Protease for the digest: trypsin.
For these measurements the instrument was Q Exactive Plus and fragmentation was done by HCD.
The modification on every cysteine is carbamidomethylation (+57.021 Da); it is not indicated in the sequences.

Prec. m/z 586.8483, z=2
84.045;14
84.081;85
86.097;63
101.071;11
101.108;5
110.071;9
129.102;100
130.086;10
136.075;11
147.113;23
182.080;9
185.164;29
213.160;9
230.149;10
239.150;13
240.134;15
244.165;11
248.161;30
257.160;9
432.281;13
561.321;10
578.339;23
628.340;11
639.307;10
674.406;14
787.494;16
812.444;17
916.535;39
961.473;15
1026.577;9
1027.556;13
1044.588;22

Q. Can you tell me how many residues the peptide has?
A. 10 residues long.

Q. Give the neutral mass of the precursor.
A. Result 1171.682 Da; calc: (m/z − 1.00728) × 2.

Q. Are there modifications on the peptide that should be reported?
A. No.

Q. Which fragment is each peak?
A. 84.045: imm E-H2O, 84.081: imm K-NH3, 86.097: imm L/I, 101.071: imm Q, 101.108: a1, 129.102: y1-H2O, 130.086: y1-NH3, 147.113: y1, 230.149: y2-H2O, 239.150: b2-H2O, 240.134: b2-NH3, 248.161: y2, 257.160: b2, 432.281: y4, 561.321: y5, 578.339: prec-NH3^2, 674.406: y6, 787.494: y7, 812.444: b7, 916.535: y8, 1026.577: b9, 1027.556: y9-NH3, 1044.588: y9

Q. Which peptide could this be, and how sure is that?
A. KQELLEALTK [99%]

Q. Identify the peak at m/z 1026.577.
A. Ion: b9. m/z: 1026.577. Corresponds to the first 9 residues (KQELLEALT), charge 1+.

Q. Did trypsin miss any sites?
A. 1; cleavage was missed after K1.